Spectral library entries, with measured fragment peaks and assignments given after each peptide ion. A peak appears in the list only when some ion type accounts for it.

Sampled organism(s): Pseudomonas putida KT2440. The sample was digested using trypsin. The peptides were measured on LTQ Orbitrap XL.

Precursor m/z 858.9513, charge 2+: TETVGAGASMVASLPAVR
1286.688 | 100 <y14>;
1158.632 | 88 <y12>;
442.277 | 64 <y4>;
1030.575 | 62 <y10>;
713.433 | 47 <y7>;
314.135 | 35 <b3-H2O>;
812.500 | 33 <y8>;
231.098 | 31 <b2>;
332.145 | 31 <b3>;
1229.664 | 20 <y13>;
642.396 | 19 <y6>;
1101.620 | 19 <y11>;
943.547 | 19 <y9>;
413.203 | 10 <b4-H2O>;
175.119 | 6 <y1>
Certainty: confident